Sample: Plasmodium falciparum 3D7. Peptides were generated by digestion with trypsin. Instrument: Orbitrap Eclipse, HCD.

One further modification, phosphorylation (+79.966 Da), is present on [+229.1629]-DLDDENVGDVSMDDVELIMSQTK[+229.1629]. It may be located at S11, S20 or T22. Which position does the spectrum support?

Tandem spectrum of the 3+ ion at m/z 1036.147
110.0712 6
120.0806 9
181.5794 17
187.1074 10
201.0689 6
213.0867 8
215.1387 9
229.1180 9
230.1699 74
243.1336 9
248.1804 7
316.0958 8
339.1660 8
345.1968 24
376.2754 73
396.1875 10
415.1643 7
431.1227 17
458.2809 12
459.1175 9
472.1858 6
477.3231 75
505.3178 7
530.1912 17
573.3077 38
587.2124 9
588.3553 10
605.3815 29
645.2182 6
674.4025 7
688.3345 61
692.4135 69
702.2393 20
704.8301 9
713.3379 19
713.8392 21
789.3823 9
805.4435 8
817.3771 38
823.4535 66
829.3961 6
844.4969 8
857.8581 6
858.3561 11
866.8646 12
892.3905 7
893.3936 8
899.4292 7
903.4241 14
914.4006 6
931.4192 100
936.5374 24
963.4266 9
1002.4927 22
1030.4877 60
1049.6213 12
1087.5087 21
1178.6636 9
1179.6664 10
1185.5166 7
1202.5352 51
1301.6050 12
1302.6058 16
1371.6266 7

Checked against y4 at 692.4135, y5 at 823.4535 and y6 at 936.5374: S11 fits, no fit for S20. Ion(s) y2 at 477.3231, y4 at 692.4135 and y5 at 823.4535: match for S11, no match for T22. The modification lies on S11, hence [+229.1629]-DLDDENVGDVS[+79.9663]MDDVELIMSQTK[+229.1629].

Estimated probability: 0.99
Identified fragments: 931.4192 = b6, 477.3231 = y2, 230.1699 = intact tag, 376.2754 = y1, 692.4135 = y4, 823.4535 = y5, 688.3345 = b4, 1030.4877 = b7, 1202.5352 = b9, 573.3077 = b3, 817.3771 = b5, 605.3815 = y3, 936.5374 = y6, 345.1968 = b1, 1002.4927 = a7, 1087.5087 = b8, 1302.6058 = b10 iso1, 903.4241 = y13++, 458.2809 = b2, 1301.6050 = b10, 1049.6213 = y7, 588.3553 = y3-NH3, 1179.6664 = y8 iso1, 789.3823 = a5, 1178.6636 = y8, 229.1180 = int(LD), 215.1387 = int(EL-CO), 243.1336 = int(EL), 805.4435 = y5-H2O, 674.4025 = y4-H2O, 1185.5166 = b9-NH3, 914.4006 = b6-NH3